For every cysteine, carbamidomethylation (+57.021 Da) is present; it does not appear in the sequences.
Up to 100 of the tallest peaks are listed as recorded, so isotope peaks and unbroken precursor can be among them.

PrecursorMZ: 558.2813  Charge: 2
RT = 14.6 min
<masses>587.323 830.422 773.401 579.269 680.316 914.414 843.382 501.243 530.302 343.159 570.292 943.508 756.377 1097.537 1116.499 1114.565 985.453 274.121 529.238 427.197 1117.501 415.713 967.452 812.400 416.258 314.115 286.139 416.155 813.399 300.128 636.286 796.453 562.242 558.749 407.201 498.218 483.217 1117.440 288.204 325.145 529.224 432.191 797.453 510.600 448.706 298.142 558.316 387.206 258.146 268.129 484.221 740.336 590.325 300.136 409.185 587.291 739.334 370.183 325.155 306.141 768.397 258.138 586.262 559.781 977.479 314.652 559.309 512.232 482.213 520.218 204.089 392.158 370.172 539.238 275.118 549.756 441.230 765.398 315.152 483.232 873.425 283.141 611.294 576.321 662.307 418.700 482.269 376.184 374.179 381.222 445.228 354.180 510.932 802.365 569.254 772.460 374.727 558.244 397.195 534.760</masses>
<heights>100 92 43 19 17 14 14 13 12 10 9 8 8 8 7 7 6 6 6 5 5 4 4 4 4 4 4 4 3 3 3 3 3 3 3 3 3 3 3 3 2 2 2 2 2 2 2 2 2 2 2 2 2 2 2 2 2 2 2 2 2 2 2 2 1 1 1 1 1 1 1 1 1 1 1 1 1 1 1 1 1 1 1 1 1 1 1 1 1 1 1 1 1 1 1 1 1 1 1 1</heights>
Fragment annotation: 288.204 y2, 416.258 y3, 530.302 y4, 587.323 y5, 773.401 y6, 387.206 y6++, 830.422 y7, 415.713 y7++, 943.508 y8, 286.139 b3, 343.159 b4, 529.238 b5, 586.262 b6, 570.292 y5-NH3, 756.377 y6-NH3, 407.201 y7-NH3++, 268.129 b3-H2O, 325.145 b4-H2O, 258.146 a3, 501.243 a5, 300.128 int. GNQ
Call: GDIGWGNQIR - very high, 99%
PTMs: none; Elemental formula: C48H74N16O15; Intensity explained: 59%; Bonds covered: 7 of 9; Order taken from the database: G1-D2, I9-R10
Likely co-fragmented peptide: MAAYTPCFR, 2+, precursor 558.75. Ions: 274.121 b3, 482.213 y3, 579.269 y4, 680.316 y5, 843.382 y6, 914.414 y7, 985.453 y8

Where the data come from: Material from Akkermansia muciniphila ATCC BAA-835 was analysed. Proteolysis: trypsin. The spectra were recorded on timsTOF Pro.